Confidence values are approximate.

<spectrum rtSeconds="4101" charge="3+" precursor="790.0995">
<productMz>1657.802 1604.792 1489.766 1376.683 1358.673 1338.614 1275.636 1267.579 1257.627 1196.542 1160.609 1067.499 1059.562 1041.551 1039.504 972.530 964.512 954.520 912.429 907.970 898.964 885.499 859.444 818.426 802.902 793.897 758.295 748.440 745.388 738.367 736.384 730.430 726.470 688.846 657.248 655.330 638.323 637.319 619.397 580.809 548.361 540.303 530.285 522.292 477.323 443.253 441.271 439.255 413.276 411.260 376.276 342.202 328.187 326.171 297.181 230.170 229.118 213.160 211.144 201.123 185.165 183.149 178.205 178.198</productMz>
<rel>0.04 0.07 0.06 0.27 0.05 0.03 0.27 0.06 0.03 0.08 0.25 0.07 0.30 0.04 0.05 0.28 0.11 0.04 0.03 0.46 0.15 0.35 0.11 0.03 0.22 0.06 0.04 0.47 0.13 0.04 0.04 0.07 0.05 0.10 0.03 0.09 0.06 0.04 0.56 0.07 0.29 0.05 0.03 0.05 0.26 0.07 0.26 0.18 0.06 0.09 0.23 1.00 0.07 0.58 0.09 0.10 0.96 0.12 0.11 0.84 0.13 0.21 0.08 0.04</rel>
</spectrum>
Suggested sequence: DILVLPLDLTDTSSHEAATK[+229.1629] [almost certain]
PTMs: a TMT 6/10/11-plex tag on K20; Chemical formula: C101[13C]4H175N24[15N]O36; Mass error: +1.3 ppm; Matched intensity: 91%; From protein: Dehydrogenase/reductase SDR family member 7 (Dhrs7, Q9CXR1); Protein positions: 104-123; Species: Mus musculus; Residues the ladder does not order: D1-I2
Matched peaks:
183.149: int. LP-CO
185.165: int. LV-CO
201.123: a2
211.144: int. LP
213.160: int. LV
229.118: b2
230.170: intact tag
326.171: int. PLD
342.202: b3
376.276: y1
413.276: a4
439.255: int. LPLD
441.271: b4
443.253: y6^2
477.323: y2
530.285: y8^2
540.303: int. PLDLT
548.361: y3
580.809: y9^2
619.397: y4
638.323: y10^2
655.330: int. PLDLTD
688.846: y11^2
730.430: y5-H2O
736.384: y12-H2O^2
745.388: y12^2
748.440: y5
793.897: y13-H2O^2
802.902: y13^2
859.444: y14^2
885.499: y6
898.964: y15-H2O^2
907.970: y15^2
954.520: y7-H2O
964.512: y16^2
972.530: y7
1041.551: y8-H2O
1059.562: y8
1160.609: y9
1257.627: y10-H2O
1275.636: y10
1358.673: y11-H2O
1376.683: y11
1489.766: y12
1604.792: y13

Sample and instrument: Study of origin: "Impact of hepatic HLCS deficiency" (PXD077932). The specimen is from Mus musculus. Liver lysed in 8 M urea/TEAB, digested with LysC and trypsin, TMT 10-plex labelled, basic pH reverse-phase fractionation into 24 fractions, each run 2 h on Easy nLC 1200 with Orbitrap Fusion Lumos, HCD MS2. The sample: run type: fraction series; material: liver; genotype: Hlcs floxed; time: 24 h fasted; tmt mix: eGFP-injected control and iCre-injected Hlcs liver knockout; fraction: 14. Peptides were generated by digestion with trypsin. The spectra come from Orbitrap Fusion Lumos, and fragmentation was by HCD.